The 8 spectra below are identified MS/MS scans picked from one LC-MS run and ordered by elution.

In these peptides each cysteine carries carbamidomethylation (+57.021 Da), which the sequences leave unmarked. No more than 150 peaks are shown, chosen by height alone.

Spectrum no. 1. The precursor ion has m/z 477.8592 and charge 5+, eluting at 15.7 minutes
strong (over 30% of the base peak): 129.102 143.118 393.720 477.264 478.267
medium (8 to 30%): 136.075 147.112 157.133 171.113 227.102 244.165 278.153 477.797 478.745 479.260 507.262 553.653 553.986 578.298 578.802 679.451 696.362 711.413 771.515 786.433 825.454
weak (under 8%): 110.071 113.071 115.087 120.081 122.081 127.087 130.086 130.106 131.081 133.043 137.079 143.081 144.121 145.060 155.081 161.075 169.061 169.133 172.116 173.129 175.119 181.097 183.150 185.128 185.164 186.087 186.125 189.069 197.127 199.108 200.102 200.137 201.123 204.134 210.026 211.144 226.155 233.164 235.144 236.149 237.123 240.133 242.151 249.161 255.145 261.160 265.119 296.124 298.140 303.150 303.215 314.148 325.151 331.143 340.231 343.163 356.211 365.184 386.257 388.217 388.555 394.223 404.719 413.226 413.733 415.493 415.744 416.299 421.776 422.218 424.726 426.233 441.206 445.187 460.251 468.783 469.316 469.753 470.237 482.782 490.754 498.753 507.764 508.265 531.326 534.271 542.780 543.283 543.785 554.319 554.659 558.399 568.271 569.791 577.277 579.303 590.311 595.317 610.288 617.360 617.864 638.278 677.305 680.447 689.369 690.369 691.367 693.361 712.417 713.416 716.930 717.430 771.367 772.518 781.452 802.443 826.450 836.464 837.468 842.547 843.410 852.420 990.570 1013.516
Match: SGPTPESAPEAKPEAEKPLPKPK
Conf.: 0.90
Elemental formula: C106H173N27O35
Matched intensity: 15%
Bond coverage: 10 of 22
Precursor neutral mass: 2384.260 Da
Explained peaks:
| m/z | ion |
|---|---|
| 129.102 | y1-H2O |
| 130.086 | y1-NH3 |
| 130.106 | y1-H2O M+1 |
| 145.060 | b2 |
| 147.112 | y1 |
| 226.155 | y2-H2O |
| 244.165 | y2 |
| 325.151 | b4-H2O |
| 340.231 | y6^2 |
| 343.163 | b4 |
| 469.316 | y4 |
| 553.653 | y15^3 |
| 553.986 | y15^3 M+1 |
| 554.319 | y15^3 M+2 |
| 568.271 | b12-NH3^2 |
| 617.360 | y11^2 |
| 617.864 | y11^2 M+1 |
| 638.278 | b7-H2O |
| 679.451 | y6 |
| 716.930 | y13^2 |
| 717.430 | y13^2 M+1 |
| 781.452 | y14^2 |

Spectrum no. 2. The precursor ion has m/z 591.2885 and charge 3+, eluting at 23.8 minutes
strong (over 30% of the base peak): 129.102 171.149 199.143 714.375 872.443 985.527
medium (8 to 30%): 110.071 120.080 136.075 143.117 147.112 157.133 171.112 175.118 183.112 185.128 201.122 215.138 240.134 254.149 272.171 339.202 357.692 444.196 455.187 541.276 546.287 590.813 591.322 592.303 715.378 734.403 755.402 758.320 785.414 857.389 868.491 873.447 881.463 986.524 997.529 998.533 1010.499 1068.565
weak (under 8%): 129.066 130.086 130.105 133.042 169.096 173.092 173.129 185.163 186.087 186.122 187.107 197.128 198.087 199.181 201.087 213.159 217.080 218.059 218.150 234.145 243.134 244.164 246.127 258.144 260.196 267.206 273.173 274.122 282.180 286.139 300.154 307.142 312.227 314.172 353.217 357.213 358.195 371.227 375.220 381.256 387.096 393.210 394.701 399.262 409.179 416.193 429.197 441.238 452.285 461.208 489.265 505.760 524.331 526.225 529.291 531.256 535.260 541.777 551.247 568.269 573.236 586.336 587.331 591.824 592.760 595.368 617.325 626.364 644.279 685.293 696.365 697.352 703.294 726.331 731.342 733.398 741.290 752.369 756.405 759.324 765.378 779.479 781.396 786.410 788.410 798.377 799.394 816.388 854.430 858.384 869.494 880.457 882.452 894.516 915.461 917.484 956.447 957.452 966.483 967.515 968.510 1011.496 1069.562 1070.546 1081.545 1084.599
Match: EKCIDGIVVNAEHCK
Conf.: 0.85
Other contenders: EKICDGIVVNAEHCK (0.05)
The order of two neighbouring residues is in doubt.
Elemental formula: C73H122N22O25S2
Matched intensity: 14%
Bond coverage: 10 of 14
Precursor neutral mass: 1770.844 Da
Explained peaks for the first candidate:
| m/z | ion |
|---|---|
| 110.071 | imm. H |
| 129.102 | y1-H2O |
| 130.086 | y1-NH3 |
| 130.105 | y1-H2O M+1 |
| 133.042 | imm. C(cam) |
| 147.112 | y1 |
| 240.134 | b2-H2O |
| 258.144 | b2 |
| 307.142 | y2 |
| 429.197 | y7^2 |
| 444.196 | y3 |
| 531.256 | b4 |
| 573.236 | y4 |
| 644.279 | y5 |
| 685.293 | b6-H2O |
| 741.290 | y6-NH3 |
| 758.320 | y6 |
| 759.324 | y6 M+1 |
| 798.377 | b7-H2O |
| 816.388 | b7 |
| 857.389 | y7 |
| 858.384 | y7 M+1 |
| 915.461 | b8 |

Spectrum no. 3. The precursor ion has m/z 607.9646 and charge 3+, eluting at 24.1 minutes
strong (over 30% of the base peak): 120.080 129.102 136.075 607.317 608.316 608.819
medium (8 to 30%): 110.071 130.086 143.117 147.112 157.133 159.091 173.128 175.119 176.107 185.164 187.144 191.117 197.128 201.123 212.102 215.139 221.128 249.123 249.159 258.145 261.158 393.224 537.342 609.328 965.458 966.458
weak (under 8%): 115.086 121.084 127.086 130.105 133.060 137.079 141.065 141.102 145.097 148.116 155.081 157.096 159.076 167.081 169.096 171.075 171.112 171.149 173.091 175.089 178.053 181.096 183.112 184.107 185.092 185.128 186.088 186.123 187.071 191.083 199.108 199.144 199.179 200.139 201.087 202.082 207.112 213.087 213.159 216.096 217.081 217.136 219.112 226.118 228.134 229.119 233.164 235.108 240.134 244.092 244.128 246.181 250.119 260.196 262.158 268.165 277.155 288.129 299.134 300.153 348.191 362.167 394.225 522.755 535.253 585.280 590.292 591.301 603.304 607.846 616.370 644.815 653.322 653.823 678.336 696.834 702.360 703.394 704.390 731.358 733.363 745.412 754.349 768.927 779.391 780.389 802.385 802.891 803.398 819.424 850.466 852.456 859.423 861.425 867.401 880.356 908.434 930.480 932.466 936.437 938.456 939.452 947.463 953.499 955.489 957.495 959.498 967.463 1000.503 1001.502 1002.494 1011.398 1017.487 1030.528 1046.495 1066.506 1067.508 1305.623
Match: AFPNSPDENFSQKVNK
Conf.: 0.90
Elemental formula: C80H120N22O27
Matched intensity: 24%
Bond coverage: 8 of 15
Precursor neutral mass: 1820.872 Da
Explained peaks:
| m/z | ion |
|---|---|
| 120.080 | imm. F |
| 121.084 | imm. F M+1 |
| 129.102 | y1-H2O |
| 130.086 | y1-NH3 |
| 130.105 | y1-H2O M+1 |
| 147.112 | y1 |
| 148.116 | y1 M+1 |
| 191.117 | a2 |
| 219.112 | b2 |
| 244.128 | y2-NH3 |
| 261.158 | y2 |
| 299.134 | internal-PNS |
| 616.370 | y5 |
| 644.815 | y11-NH3^2 |
| 653.322 | y11^2 |
| 653.823 | y11^2 M+1 |
| 696.834 | y12^2 |
| 703.394 | y6 |
| 802.385 | y14^2 |
| 802.891 | y14^2 M+1 |
| 803.398 | y14^2 M+2 |
| 850.466 | y7 |
| 867.401 | y15-NH3^2 |
| 1305.623 | y11 |

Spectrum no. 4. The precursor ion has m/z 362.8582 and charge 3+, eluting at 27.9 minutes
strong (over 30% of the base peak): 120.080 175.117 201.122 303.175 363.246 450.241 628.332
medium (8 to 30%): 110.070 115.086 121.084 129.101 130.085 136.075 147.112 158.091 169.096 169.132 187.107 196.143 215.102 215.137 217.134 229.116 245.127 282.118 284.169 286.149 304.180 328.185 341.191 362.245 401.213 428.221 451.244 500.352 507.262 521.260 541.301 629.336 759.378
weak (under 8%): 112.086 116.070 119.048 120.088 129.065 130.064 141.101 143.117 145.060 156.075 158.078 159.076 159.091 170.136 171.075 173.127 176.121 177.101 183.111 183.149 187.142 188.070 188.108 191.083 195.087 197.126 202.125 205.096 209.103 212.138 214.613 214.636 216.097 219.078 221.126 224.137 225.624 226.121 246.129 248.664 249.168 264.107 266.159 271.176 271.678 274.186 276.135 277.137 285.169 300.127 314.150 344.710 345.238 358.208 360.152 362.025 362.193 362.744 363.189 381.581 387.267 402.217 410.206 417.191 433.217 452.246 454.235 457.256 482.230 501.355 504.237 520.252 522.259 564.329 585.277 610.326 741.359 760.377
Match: VDLMSLSGHK
Conf.: 0.99
Elemental formula: C46H79N13O15S
Matched intensity: 23%
Bond coverage: 8 of 9
Precursor neutral mass: 1085.553 Da
Explained peaks:
| m/z | ion |
|---|---|
| 110.070 | imm. H |
| 129.101 | y1-H2O |
| 130.085 | y1-NH3 |
| 147.112 | y1 |
| 187.107 | a2 |
| 188.108 | a2 M+1 |
| 214.613 | y4^2 |
| 215.102 | b2 |
| 264.107 | internal-SGH-H2O |
| 266.159 | y2-H2O |
| 282.118 | internal-SGH |
| 284.169 | y2 |
| 285.169 | y2 M+1 |
| 328.185 | b3 |
| 341.191 | y3 |
| 410.206 | y4-H2O |
| 428.221 | y4 |
| 541.301 | y5 |
| 610.326 | y6-H2O |
| 628.332 | y6 |
| 629.336 | y6 M+1 |
| 741.359 | y7-H2O |
| 759.378 | y7 |
| 760.377 | y7 M+1 |

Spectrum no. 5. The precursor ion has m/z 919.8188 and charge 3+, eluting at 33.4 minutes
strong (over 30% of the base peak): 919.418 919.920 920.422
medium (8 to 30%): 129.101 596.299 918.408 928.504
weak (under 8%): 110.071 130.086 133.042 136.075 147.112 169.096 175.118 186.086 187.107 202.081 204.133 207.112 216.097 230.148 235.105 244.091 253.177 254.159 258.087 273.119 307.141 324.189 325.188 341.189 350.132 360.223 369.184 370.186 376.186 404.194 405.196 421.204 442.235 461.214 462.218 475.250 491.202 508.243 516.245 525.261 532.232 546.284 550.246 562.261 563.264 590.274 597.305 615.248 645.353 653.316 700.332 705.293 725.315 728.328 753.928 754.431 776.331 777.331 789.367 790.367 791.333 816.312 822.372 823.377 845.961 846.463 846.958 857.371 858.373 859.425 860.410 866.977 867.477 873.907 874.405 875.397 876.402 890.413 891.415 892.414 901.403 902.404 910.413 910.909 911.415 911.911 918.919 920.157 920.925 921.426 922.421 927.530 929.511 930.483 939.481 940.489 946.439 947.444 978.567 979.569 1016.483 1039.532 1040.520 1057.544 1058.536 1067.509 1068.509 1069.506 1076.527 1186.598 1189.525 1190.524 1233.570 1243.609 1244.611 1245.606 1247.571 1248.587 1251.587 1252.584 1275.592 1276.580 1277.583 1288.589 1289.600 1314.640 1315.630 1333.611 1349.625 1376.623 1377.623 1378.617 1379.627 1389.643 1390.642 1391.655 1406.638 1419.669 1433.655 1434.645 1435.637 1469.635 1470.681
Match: YGEGAHIEPLPSPAMTKPNLLVTHGK
Conf.: 0.90
Elemental formula: C124H197N33O36S
Matched intensity: 14%
Bond coverage: 12 of 25
Precursor neutral mass: 2756.435 Da
Explained peaks:
| m/z | ion |
|---|---|
| 110.071 | imm. H |
| 129.101 | y1-H2O |
| 130.086 | y1-NH3 |
| 136.075 | imm. Y |
| 147.112 | y1 |
| 187.107 | y2-NH3 |
| 204.133 | y2 |
| 341.189 | y3 |
| 350.132 | b3 |
| 442.235 | y4 |
| 525.261 | b10-H2O^2 |
| 615.248 | b6 |
| 700.332 | a7 |
| 728.328 | b7 |
| 753.928 | y14^2 |
| 754.431 | y14^2 M+1 |
| 845.961 | y16^2 |
| 846.463 | y16^2 M+1 |
| 846.958 | y16^2 M+2 |
| 857.371 | b8 |
| 858.373 | b8 M+1 |
| 978.567 | y9 |
| 979.569 | y9 M+1 |
| 1067.509 | b10 |
| 1068.509 | b10 M+1 |
| 1069.506 | b10 M+2 |
| 1233.570 | b12-H2O |
| 1251.587 | b12 |
| 1252.584 | b12 M+1 |
| 1419.669 | b14 |

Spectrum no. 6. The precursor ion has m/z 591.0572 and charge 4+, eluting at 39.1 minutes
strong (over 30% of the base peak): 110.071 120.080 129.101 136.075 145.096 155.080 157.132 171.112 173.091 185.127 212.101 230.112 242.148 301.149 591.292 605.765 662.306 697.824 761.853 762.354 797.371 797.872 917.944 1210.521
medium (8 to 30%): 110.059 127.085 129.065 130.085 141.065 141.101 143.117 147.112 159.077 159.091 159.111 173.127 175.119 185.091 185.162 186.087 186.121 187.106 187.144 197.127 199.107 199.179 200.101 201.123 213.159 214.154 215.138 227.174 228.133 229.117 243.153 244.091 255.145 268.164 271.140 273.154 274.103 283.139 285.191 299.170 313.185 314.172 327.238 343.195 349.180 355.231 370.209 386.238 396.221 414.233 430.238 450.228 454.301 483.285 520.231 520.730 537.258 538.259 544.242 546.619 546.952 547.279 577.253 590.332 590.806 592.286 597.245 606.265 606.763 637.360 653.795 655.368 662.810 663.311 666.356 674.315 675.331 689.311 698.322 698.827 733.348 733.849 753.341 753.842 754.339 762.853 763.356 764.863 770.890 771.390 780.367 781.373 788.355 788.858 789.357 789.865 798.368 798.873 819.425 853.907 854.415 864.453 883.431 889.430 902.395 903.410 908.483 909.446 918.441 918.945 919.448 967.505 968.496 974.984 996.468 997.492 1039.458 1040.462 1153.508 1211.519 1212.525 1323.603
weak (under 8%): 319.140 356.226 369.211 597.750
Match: ATGAILGAIAGAAIGNHNNHSTSSR
Conf.: 0.99
Elemental formula: C97H161N35O34
Matched intensity: 68%
Bond coverage: 22 of 24
Precursor neutral mass: 2360.200 Da
Explained peaks:
| m/z | ion |
|---|---|
| 110.071 | imm. H |
| 129.065 | internal-GA |
| 141.065 | internal-TG-H2O |
| 143.117 | internal-LG-CO |
| 145.096 | a2 |
| 155.080 | b2-H2O |
| 157.132 | internal-AI-CO |
| 159.077 | internal-TG |
| 171.112 | internal-LG |
| 173.091 | b2 |
| 175.119 | y1 |
| 185.127 | internal-AI |
| 199.179 | internal-IL-CO |
| 200.101 | internal-AGA |
| 212.101 | b3-H2O |
| 227.174 | internal-IL |
| 230.112 | b3 |
| 242.148 | internal-GAI |
| 243.153 | internal-GAI M+1 |
| 271.140 | internal-AGAA |
| 273.154 | a4 |
| 283.139 | b4-H2O |
| 301.149 | b4 |
| 313.185 | internal-GAIA |
| 343.195 | internal-TGAI |
| 349.180 | y3 |
| 355.231 | internal-GAIL |
| 386.238 | a5 |
| 396.221 | b5-H2O |
| 414.233 | b5 |
| 450.228 | y4 |
| 520.231 | y9^2 |
| 520.730 | y9^2 M+1 |
| 537.258 | y5 |
| 538.259 | y5 M+1 |
| 577.253 | y10^2 |
| 597.245 | y11-NH3^2 |
| 597.750 | y11-NH3^2 M+1 |
| 605.765 | y11^2 |
| 606.265 | y11^2 M+1 |
| 606.763 | y11^2 M+2 |
| 637.360 | b8-H2O |
| 653.795 | y12-NH3^2 |
| 655.368 | b8 |
| 662.306 | y12^2 |
| 662.810 | y12^2 M+1 |
| 663.311 | y12^2 M+2 |
| 674.315 | y6 |
| 689.311 | y13-NH3^2 |
| 697.824 | y13^2 |
| 698.322 | y13^2 M+1 |
| 698.827 | y13^2 M+2 |
| 733.348 | y14^2 |
| 733.849 | y14^2 M+1 |
| 753.341 | y15-NH3^2 |
| 753.842 | y15-NH3^2 M+1 |
| 754.339 | y15-NH3^2 M+2 |
| 761.853 | y15^2 |
| 762.354 | y15^2 M+1 |
| 762.853 | y15^2 M+2 |
| 763.356 | y15^2 M+3 |
| 788.355 | y7 |
| 788.858 | y16-NH3^2 |
| 789.357 | y16-NH3^2 M+1 |
| 789.865 | y16-NH3^2 M+2 |
| 797.371 | y16^2 |
| 797.872 | y16^2 M+1 |
| 798.368 | y16^2 M+2 |
| 798.873 | y16^2 M+3 |
| 853.907 | y17^2 |
| 854.415 | y17^2 M+1 |
| 889.430 | y18^2 |
| 902.395 | y8 |
| 917.944 | y19^2 |
| 918.441 | y19^2 M+1 |
| 918.945 | y19^2 M+2 |
| 919.448 | y19^2 M+3 |
| 1039.458 | y9 |
| 1040.462 | y9 M+1 |
| 1153.508 | y10 |
| 1210.521 | y11 |
| 1211.519 | y11 M+1 |
| 1212.525 | y11 M+2 |
| 1323.603 | y12 |

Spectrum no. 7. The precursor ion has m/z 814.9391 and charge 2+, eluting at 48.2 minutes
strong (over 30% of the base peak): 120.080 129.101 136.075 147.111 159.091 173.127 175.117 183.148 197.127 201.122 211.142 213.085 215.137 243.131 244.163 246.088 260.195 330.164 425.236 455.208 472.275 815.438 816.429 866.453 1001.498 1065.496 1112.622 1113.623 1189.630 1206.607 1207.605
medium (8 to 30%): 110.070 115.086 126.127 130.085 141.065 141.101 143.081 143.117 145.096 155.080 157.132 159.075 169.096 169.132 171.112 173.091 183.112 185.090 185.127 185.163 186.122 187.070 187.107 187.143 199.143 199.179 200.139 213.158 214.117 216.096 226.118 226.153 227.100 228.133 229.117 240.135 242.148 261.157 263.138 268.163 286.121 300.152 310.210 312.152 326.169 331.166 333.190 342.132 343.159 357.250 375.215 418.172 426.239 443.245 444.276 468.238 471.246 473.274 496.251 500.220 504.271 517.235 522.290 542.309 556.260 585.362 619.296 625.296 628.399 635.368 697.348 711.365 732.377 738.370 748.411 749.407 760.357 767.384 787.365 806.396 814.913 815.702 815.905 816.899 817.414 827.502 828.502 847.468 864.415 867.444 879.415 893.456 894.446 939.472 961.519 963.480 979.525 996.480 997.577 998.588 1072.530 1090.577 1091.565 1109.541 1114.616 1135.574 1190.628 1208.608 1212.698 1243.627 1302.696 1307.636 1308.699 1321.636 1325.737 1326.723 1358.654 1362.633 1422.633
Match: ATMNVDGLAQALSLPK
Conf.: 0.90
Elemental formula: C70H121N19O23S
Matched intensity: 14%
Bond coverage: 9 of 15
Precursor neutral mass: 1627.864 Da
Explained peaks:
| m/z | ion |
|---|---|
| 129.101 | y1-H2O |
| 130.085 | y1-NH3 |
| 145.096 | a2 |
| 147.111 | y1 |
| 155.080 | b2-H2O |
| 173.091 | b2 |
| 226.153 | y2-H2O |
| 244.163 | y2 |
| 286.121 | b3-H2O |
| 357.250 | y3 |
| 418.172 | b4 |
| 444.276 | y4 |
| 517.235 | b5 |
| 628.399 | y6 |
| 1112.622 | y11 |
| 1113.623 | y11 M+1 |
| 1308.699 | y13-NH3 |
| 1325.737 | y13 |

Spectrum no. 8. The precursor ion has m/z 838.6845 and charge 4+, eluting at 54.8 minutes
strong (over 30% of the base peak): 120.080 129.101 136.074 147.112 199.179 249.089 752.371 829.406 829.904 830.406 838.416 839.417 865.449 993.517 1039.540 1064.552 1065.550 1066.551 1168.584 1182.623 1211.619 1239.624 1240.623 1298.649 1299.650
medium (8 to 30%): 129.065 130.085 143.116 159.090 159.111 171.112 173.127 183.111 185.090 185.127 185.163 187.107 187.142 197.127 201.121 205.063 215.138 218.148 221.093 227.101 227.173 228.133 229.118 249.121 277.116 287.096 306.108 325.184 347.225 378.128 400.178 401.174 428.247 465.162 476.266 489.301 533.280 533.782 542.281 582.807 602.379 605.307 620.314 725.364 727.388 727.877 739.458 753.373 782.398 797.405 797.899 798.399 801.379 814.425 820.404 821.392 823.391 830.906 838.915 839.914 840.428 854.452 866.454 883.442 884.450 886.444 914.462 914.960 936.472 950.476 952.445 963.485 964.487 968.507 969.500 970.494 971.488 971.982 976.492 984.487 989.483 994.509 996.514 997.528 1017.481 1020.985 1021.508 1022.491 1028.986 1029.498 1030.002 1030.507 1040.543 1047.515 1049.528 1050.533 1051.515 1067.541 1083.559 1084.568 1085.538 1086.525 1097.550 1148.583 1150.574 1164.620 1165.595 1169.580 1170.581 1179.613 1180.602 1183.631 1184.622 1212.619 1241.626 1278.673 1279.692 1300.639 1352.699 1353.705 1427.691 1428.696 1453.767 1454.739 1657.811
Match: IKADPEAGTLSVIDNGIGM[+15.9949]TLAEANDHLGTIAK
Conf.: 0.98
Elemental formula: C143H239N39O51S
Matched intensity: 44%
Bond coverage: 22 of 32
Precursor neutral mass: 3350.709 Da
Explained peaks:
| m/z | ion |
|---|---|
| 129.101 | y1-H2O |
| 130.085 | y1-NH3 |
| 147.112 | y1 |
| 201.121 | y2-NH3 |
| 218.148 | y2 |
| 228.133 | internal-GIG |
| 287.096 | internal-DNG |
| 306.108 | internal-GM[+15.9949]T |
| 400.178 | internal-IDNG |
| 428.247 | b4 |
| 489.301 | y5 |
| 533.280 | b11-H2O^2 |
| 533.782 | b11-H2O^2 M+1 |
| 542.281 | b11^2 |
| 582.807 | b12-H2O^2 |
| 602.379 | y6 |
| 620.314 | y12^2 |
| 725.364 | b7 |
| 727.388 | y14^2 |
| 782.398 | b8 |
| 797.405 | y16-CH4SO^2 |
| 820.404 | y16-H2O^2 |
| 829.406 | y16^2 |
| 829.904 | y16^2 M+1 |
| 830.406 | y16^2 M+2 |
| 830.906 | y16^2 M+3 |
| 854.452 | y8 |
| 865.449 | b9-H2O |
| 866.454 | b9-H2O M+1 |
| 883.442 | b9 |
| 884.450 | b9 M+1 |
| 914.462 | y18^2 |
| 914.960 | y18^2 M+1 |
| 968.507 | y9 |
| 971.488 | y19^2 |
| 971.982 | y19^2 M+1 |
| 996.514 | b10 |
| 1028.986 | y20^2 |
| 1039.540 | y10 |
| 1040.543 | y10 M+1 |
| 1065.550 | b11-H2O |
| 1066.551 | b11-H2O M+1 |
| 1083.559 | b11 |
| 1084.568 | b11 M+1 |
| 1085.538 | y21^2 |
| 1150.574 | y11-H2O |
| 1164.620 | b12-H2O |
| 1165.595 | b12-NH3 |
| 1168.584 | y11 |
| 1169.580 | y11 M+1 |
| 1170.581 | y11 M+2 |
| 1182.623 | b12 |
| 1183.631 | b12 M+1 |
| 1239.624 | y12 |
| 1240.623 | y12 M+1 |
| 1241.626 | y12 M+2 |
| 1278.673 | b13-NH3 |
| 1352.699 | y13 |
| 1353.705 | y13 M+1 |
| 1453.767 | y14 |
| 1657.811 | y16 |
Further peaks fit a co-eluting peptide: M[+15.9949]TESFAQLFEESLK (2+, m/z 838.39): b2 249.089, y3 347.225, b3 378.128, b4 465.162, y4 476.266, y5 605.307, y6 752.371, y8 993.517, y9 1064.552, y10 1211.619, y11 1298.649, y12 1427.691

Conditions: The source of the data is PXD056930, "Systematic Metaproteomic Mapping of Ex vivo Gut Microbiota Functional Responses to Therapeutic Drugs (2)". Sample conditions: organism: human gut metagenome; material: feces (ex vivo cultured gut microbiota). Proteolytic enzyme: trypsin. Instrument = Orbitrap Exploris 480; fragmentation = HCD.